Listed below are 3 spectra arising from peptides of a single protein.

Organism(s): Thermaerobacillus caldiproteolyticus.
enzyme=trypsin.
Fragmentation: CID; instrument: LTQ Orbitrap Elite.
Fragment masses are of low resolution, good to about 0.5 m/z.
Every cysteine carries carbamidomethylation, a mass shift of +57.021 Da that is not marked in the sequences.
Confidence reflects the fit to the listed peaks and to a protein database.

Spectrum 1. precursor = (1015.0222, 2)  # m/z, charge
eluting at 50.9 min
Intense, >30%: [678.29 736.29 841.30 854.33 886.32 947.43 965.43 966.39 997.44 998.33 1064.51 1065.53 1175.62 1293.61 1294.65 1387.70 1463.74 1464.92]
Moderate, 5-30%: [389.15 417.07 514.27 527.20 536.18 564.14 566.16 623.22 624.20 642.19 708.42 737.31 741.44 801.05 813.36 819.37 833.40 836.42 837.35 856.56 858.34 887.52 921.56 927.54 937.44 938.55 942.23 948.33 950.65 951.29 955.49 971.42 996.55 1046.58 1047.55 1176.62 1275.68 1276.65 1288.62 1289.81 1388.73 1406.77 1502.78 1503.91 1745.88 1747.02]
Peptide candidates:
#1 VAEEHGITQPILVDNEHK (confidence 0.99)
Labelled peaks: y4 (527.20), b5 (566.16), b6 (623.22), y5 (642.19), b7 (736.29), b7 M+1 (737.31), y6 (741.44), y14^2+ (801.05), b8-18 (819.37), y7-18 (836.42), b8 (837.35), y7 (854.33), y15-18^2+ (856.56), a9 (937.44), b9-18 (947.43), b9-18 M+1 (948.33), b9 (965.43), b9 M+1 (966.39), y9-18 (1046.58), y9 (1064.51), y9 M+1 (1065.53), b11 (1175.62), b11 M+1 (1176.62), y11-18 (1275.68), y11-18 M+1 (1276.65), b12 (1288.62), b12 M+1 (1289.81), y11 (1293.61), y11 M+1 (1294.65), b13 (1387.70), y12 (1406.77), y13 (1463.74), y13 M+1 (1464.92), b14 (1502.78), b14 M+1 (1503.91), b16 (1745.88), b16 M+1 (1747.02)

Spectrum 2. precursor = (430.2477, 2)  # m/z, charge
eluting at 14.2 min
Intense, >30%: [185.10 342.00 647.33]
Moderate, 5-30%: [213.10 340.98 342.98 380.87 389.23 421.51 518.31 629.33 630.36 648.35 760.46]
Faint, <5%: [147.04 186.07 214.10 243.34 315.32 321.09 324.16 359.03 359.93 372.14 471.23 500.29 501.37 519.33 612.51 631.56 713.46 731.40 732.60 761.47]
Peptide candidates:
#1 VLEENKK (confidence 0.99)
Labelled peaks: a2 (185.10), b2 (213.10), y5-18^2+ (315.32), b3 (342.00), y6^2+ (380.87), y3 (389.23), precursor-18^2+ (421.51), b4 (471.23), y4-18 (500.29), y4 (518.31), y4 M+1 (519.33), y5-18 (629.33), y5 (647.33), y5 M+1 (648.35), b6 (713.46), y6 (760.46), y6 M+1 (761.47)

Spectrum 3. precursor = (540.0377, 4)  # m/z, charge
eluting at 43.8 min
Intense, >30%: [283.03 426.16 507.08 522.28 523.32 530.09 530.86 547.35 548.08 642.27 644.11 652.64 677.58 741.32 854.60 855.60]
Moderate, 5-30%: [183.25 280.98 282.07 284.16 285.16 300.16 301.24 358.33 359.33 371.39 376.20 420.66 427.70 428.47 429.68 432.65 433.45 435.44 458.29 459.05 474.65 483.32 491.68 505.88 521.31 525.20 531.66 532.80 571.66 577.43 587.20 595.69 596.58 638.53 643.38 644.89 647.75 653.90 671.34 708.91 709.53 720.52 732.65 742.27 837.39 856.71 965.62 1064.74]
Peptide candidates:
#1 KVAEEHGITQPILVDNEHK (confidence 0.99)
Labelled peaks: b3-17 (282.07), y6^2+ (371.39), b7^2+ (376.20), y7^2+ (427.70), b8^2+ (432.65), b12^3+ (435.44), b9^2+ (483.32), b10^2+ (547.35), y15^3+ (577.43), b11^2+ (595.69), y5 (642.27), y11^2+ (647.75), b12^2+ (652.64), b13^2+ (708.91), y13^2+ (732.65), y6 (741.32), y6 M+1 (742.27), y7-17 (837.39), y7 (854.60), y7 M+1 (855.60), y17^2+ or b9 (965.62), y9 (1064.74)

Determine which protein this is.
Thiol-disulfide isomerase/thioredoxin (HNR31_000930, A0A7V9Z501).

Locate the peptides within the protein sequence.
KVAEEHGITQPILVDNEHK (84-102), VAEEHGITQPILVDNEHK (85-102), VLEENKK (144-150).

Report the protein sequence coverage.
26 out of 153 residues (17%).